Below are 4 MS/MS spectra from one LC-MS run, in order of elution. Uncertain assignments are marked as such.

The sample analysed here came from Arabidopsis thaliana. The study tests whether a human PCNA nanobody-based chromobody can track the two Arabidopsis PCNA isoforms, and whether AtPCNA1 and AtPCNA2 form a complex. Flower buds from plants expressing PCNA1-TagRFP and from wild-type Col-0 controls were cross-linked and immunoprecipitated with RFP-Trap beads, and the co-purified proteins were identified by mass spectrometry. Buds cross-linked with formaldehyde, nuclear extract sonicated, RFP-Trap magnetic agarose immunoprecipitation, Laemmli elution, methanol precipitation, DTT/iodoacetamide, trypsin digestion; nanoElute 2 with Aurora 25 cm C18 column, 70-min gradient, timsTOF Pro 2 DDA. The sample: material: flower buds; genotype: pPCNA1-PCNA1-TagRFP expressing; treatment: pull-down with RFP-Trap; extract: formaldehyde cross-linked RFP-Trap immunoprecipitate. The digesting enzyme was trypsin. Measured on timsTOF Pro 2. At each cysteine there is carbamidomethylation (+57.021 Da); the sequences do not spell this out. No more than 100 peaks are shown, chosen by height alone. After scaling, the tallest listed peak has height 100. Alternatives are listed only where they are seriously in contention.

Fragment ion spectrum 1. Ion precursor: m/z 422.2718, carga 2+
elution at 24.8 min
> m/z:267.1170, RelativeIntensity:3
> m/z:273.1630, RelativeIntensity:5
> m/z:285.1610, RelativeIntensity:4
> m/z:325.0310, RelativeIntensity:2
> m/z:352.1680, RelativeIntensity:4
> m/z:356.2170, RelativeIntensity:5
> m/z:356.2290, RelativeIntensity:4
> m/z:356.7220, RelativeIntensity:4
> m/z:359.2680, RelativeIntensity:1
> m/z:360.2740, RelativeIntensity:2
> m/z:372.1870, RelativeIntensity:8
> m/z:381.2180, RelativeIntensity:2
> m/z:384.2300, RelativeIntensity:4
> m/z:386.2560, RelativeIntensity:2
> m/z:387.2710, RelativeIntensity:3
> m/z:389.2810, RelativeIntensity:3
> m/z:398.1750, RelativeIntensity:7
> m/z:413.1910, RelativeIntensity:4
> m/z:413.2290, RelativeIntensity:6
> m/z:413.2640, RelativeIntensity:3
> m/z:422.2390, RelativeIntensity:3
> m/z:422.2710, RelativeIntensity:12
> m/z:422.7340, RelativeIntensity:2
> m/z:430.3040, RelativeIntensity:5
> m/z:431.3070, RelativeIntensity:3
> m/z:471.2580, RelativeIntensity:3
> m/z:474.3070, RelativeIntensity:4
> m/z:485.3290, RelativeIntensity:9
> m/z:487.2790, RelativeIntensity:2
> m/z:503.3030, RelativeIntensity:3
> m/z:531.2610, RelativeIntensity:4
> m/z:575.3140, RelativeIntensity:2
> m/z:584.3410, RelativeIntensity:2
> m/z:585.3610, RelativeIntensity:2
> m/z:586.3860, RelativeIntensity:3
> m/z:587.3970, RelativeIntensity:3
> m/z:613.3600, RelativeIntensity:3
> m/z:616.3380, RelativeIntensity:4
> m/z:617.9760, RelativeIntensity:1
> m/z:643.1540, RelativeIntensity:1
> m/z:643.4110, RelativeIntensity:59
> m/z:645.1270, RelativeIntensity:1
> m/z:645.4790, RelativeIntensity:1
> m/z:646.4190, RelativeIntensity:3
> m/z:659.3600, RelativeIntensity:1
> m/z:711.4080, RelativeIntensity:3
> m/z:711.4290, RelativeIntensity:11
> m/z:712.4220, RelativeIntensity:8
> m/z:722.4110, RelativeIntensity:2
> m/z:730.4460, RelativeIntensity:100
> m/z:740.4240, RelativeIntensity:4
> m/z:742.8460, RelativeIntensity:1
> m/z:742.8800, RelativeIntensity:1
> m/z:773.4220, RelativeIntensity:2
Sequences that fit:
- LSGGVAVIK: 0.40
- LSGGVAVLK: 0.40
Ion assignments for the leading candidate: 730.4460 y8, 643.4110 y7, 422.2710 precursor++, 712.4220 y8-H2O, 430.3040 y4, 413.2640 precursor-H2O++, 586.3860 y6, 584.3410 b7, 359.2680 y3

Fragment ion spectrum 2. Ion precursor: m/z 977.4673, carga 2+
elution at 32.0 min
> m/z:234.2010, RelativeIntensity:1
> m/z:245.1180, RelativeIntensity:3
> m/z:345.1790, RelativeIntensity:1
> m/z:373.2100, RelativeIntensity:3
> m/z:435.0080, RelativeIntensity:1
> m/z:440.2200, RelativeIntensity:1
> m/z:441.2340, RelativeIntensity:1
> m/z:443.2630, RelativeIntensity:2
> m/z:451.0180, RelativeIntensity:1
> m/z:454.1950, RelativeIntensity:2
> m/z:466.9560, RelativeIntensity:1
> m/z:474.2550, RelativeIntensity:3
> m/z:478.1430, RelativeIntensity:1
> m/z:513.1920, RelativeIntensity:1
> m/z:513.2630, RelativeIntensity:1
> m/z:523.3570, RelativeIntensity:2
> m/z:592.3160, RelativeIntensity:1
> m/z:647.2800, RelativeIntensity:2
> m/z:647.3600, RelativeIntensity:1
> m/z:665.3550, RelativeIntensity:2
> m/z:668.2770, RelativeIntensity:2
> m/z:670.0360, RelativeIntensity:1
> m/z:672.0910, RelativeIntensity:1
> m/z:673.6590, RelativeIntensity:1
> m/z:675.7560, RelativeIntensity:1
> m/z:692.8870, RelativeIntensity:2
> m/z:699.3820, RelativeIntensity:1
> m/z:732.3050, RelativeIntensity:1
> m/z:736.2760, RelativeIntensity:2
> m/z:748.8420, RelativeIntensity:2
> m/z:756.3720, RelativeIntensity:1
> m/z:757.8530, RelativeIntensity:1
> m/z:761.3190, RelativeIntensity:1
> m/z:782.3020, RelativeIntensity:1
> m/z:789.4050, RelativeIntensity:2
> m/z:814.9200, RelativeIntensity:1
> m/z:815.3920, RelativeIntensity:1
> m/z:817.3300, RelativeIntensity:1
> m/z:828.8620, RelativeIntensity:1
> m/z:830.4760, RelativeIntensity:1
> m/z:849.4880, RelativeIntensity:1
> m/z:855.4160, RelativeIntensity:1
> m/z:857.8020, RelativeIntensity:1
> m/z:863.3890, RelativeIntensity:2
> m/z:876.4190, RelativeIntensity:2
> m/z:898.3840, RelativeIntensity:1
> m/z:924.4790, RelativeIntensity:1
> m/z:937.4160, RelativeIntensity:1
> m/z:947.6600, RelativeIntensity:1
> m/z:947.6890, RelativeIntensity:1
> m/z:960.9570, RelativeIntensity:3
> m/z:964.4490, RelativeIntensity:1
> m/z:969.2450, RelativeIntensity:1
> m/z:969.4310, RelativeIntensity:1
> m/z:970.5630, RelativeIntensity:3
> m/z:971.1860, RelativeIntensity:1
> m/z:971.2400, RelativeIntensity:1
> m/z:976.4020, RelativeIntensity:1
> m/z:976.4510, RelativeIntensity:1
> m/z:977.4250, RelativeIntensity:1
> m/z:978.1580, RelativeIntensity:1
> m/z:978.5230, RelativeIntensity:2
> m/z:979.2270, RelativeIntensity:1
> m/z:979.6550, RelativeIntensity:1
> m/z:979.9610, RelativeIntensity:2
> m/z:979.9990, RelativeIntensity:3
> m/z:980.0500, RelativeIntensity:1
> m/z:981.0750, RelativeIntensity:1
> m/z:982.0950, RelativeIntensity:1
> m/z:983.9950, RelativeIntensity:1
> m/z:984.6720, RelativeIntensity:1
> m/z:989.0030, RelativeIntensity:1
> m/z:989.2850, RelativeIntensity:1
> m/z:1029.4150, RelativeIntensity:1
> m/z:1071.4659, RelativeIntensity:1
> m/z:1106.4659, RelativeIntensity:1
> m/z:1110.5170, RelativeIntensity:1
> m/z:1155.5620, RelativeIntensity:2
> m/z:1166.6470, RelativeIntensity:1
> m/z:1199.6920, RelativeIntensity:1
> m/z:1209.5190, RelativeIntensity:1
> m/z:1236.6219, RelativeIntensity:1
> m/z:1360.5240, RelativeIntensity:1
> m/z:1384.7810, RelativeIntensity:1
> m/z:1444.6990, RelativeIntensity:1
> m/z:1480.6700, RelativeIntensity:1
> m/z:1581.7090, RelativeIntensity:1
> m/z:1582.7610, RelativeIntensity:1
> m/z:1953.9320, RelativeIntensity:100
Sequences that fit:
- YYLAPKIEEEEDTKPE: 0.90
Mass error: -2.8 ppm
Protein's organism: Arabidopsis thaliana
Ion assignments: 1953.9320 precursor, 474.2550 y4, 245.1180 y2, 373.2100 y3, 440.2200 b3, 849.4880 b7, 1236.6219 b10, 1581.7090 b13, 855.4160 b14++, 1480.6700 b12, 757.8530 y13++

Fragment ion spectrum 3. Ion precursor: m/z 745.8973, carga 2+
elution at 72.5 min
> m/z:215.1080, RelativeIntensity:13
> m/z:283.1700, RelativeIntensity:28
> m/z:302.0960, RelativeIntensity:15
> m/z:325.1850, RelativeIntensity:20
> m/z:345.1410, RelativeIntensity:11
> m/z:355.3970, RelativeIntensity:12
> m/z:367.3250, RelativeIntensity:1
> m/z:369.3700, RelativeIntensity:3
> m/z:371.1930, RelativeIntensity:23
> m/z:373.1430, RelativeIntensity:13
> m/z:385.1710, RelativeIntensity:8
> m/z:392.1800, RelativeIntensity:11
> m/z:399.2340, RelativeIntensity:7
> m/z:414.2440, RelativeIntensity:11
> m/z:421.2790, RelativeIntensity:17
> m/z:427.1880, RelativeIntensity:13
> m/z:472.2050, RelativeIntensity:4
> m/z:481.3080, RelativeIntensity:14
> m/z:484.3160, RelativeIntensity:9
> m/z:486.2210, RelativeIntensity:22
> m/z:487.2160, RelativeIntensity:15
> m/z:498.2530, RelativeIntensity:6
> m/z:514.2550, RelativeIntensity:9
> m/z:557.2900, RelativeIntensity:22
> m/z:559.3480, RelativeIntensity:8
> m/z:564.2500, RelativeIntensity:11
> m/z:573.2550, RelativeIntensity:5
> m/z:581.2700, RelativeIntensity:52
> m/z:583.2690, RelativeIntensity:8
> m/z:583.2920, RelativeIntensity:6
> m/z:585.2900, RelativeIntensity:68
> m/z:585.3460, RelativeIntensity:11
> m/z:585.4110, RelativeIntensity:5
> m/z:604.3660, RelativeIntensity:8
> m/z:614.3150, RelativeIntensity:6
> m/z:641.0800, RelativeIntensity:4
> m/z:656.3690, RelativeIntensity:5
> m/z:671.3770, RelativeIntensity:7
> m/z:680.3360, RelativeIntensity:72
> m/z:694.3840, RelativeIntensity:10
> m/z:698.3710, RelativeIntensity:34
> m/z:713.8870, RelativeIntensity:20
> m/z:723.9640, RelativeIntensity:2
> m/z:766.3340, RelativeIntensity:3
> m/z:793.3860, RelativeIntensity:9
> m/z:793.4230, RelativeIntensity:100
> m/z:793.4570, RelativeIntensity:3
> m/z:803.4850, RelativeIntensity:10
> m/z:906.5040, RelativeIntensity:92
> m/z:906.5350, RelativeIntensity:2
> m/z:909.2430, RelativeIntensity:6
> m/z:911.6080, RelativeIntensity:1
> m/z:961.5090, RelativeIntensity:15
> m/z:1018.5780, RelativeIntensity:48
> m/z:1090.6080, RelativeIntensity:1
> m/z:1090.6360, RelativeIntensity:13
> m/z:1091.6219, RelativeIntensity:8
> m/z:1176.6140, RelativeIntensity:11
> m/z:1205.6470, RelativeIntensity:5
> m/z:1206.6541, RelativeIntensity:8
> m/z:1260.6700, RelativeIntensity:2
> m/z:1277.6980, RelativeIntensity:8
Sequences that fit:
- DVADALLLVYENR: 0.99
Mass error: +1.6 ppm
Ion assignments: 793.4230 y6, 906.5040 y7, 680.3360 y5, 585.2900 b6, 581.2700 y4, 698.3710 b7, 371.1930 internal ADAL, 1090.6360 y9, 392.1800 internal VYE, 564.2500 y4-NH3, 1205.6470 y10, 472.2050 b5, 793.4570 b8-H2O

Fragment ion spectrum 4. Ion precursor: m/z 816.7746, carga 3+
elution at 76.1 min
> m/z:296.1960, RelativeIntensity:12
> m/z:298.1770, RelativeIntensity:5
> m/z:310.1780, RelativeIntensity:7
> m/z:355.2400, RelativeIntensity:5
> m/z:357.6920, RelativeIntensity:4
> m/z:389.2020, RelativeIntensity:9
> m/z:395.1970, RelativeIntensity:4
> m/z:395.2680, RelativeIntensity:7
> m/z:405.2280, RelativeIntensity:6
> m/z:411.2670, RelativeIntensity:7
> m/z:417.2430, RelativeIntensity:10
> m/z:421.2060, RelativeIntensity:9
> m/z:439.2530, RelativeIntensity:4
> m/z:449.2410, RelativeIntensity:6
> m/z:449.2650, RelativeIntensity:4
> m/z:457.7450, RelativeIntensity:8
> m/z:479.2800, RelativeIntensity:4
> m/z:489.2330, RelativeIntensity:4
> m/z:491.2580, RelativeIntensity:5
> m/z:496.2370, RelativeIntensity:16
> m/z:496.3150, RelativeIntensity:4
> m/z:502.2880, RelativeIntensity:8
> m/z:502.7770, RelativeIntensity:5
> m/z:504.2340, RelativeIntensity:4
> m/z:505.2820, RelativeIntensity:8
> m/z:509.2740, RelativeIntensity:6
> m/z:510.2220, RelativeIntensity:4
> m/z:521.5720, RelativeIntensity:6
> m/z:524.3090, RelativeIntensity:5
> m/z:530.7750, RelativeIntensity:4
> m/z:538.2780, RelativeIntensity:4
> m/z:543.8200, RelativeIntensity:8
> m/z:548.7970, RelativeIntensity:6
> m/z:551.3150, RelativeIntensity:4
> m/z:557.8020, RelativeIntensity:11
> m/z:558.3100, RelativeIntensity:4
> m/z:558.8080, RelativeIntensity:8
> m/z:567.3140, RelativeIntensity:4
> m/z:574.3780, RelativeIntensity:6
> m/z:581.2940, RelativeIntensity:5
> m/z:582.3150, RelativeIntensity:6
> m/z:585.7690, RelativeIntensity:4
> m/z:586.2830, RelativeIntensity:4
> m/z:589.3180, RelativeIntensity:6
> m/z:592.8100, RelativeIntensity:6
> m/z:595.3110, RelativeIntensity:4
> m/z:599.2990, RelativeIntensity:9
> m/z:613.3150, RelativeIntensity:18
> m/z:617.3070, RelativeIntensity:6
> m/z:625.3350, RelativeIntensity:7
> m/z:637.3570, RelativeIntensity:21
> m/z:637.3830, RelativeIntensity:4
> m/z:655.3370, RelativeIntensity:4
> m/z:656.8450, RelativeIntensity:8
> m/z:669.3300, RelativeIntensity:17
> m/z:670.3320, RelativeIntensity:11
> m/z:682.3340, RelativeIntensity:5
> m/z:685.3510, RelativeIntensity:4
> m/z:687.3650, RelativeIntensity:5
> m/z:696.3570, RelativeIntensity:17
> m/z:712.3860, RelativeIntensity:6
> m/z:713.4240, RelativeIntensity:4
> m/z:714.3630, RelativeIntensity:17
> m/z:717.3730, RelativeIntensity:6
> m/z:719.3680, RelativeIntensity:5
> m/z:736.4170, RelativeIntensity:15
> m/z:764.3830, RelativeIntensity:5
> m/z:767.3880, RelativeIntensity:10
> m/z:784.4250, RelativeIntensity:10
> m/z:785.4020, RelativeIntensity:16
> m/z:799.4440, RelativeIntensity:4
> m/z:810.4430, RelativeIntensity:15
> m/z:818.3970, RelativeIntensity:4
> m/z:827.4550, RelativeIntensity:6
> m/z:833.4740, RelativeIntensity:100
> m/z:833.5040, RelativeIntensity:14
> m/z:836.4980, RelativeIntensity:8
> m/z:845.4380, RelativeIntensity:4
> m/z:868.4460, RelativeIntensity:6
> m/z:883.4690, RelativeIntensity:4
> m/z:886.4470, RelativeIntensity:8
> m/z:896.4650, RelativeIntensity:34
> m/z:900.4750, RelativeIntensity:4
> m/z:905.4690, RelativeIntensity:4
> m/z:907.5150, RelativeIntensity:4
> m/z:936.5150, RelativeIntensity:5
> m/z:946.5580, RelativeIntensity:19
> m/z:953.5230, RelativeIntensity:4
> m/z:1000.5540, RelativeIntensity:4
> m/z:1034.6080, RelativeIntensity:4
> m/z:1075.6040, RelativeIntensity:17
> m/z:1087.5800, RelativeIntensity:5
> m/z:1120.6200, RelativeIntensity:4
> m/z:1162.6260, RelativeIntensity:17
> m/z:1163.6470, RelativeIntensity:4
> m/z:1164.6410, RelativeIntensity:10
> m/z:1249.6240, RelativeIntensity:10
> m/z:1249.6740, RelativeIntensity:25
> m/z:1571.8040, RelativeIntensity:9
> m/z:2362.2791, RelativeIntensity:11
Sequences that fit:
- ATPLSDTVTISLSSELPVVVEYK: 0.99
Mass error: -1.1 ppm
Protein's organism: Arabidopsis thaliana
Ion assignments: 833.4740 y7, 1249.6740 y11, 637.3570 y5, 946.5580 y8, 613.3150 internal PLSDTV, 1075.6040 y9, 1162.6260 y10, 785.4020 b8, 736.4170 y6, 296.1960 internal PVV, 767.3880 b8-H2O, 417.2430 y7++, 421.2060 y3-H2O, 886.4470 b9, 310.1780 y2, 625.3350 y11++, 868.4460 b9-H2O, 524.3090 internal PVVVE, 687.3650 internal PVVVEY, 298.1770 internal PLS, 439.2530 internal ELPV, 538.2780 y4